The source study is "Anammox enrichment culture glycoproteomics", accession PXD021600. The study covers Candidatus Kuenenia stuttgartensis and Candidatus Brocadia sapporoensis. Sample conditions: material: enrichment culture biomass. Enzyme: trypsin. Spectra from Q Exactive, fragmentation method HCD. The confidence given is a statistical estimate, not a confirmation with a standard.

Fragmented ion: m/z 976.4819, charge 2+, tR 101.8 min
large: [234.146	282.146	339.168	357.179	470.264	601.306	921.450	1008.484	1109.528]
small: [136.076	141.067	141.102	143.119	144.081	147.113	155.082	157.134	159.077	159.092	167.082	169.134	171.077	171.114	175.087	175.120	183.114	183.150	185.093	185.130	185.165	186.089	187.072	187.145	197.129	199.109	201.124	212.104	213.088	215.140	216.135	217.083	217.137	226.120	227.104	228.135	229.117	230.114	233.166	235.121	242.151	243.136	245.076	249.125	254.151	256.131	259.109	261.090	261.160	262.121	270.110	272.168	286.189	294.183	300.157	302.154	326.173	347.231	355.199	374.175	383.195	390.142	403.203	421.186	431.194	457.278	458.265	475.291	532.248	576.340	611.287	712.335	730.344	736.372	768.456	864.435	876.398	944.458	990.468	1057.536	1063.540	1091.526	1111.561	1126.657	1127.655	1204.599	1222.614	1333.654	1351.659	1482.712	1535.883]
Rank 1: (fo)-AVTGLMELTSGQC(cam)TQLSK
Confidence in the match: high, 90%
Modified residues: formylation on the N-terminus and carbamidomethylation on C13
Mass error: +5.2 ppm
Matched intensity: 71%
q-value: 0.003
Source protein: Small soluble cyt c (naxL, Q1Q7P4)
Protein positions: 44-61
Organism: Kuenenia stuttgartiensis
Measured neutral mass: 1950.949 Da
Residues whose order the peaks leave open: A1-V2
Marked peaks: 141.067: TG-H2O internal; 147.113: y1; 159.077: TG internal; 171.114: a2; 183.114: VT-H2O internal; 186.089: GQ internal; 187.145: LT-CO internal; 197.129: LT-H2O internal; 199.109: b2; 201.124: VT internal; 212.104: TQ-H2O internal; 215.140: LT internal; 216.135: y2-H2O; 230.114: TQ internal; 234.146: y2; 242.151: QL internal; 243.136: EL internal; 261.090: ME internal; 282.146: b3-H2O; 300.157: b3; 302.154: GLM internal; 339.168: b4-H2O; 347.231: y3; 357.179: b4; 374.175: LME internal; 403.203: TGLM internal; 457.278: y4-H2O; 458.265: y4-NH3; 470.264: b5; 475.291: y4; 576.340: y5; 601.306: b6; 712.335: b7-H2O; 730.344: b7; 736.372: y6; 864.435: y7; 921.450: y8; 990.468: y9-H2O; 1008.484: y9; 1091.526: y10-H2O; 1109.528: y10; 1204.599: y11-H2O; 1222.614: y11; 1333.654: y12-H2O; 1351.659: y12; 1482.712: y13